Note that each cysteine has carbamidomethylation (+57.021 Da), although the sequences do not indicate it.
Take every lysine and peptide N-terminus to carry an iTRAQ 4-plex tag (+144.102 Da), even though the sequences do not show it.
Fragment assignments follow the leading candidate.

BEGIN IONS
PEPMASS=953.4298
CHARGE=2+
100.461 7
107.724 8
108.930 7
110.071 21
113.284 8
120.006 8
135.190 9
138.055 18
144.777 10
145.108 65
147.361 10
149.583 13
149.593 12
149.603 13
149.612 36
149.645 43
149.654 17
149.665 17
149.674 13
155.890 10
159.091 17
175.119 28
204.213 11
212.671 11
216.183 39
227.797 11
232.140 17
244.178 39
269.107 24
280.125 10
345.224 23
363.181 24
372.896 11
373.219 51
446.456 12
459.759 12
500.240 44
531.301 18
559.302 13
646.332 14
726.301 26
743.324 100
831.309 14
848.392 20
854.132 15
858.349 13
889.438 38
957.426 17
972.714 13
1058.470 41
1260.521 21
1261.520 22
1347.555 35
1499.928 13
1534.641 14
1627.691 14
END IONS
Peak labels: y1 (175.119), y2 (232.140), y3 (363.181), y4 (500.240), y6 (743.324), y7 (858.349), y8 (957.426), y9 (1058.470), y11 (1260.521), y12 (1347.555), b1 (244.178), b2 (373.219), b3 (559.302), b4 (646.332), b6 (848.392), y6-NH3 (726.301), a1 (216.183), a2 (345.224), a3 (531.301), internal HM (269.107), imm(H) (110.071), imm(W) (159.091), tag ion (145.108), y11 M+1 (1261.520)
Assignment: VEWSSDTVDNEHMGR [high, 99%]
Modifications: only the fixed ones; Calculated mass: 1904.8445 Da; Bond coverage: 12 of 14; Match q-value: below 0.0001; Protein's organism: Mus musculus; Neutral mass: 1904.845 Da; Residues whose order the peaks leave open: S5-D6, N10-E11

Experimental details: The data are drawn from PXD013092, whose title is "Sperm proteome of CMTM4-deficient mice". The sample material stems from Mus musculus. The digest was prepared with trypsin. Mass spectrometer used: Q Exactive.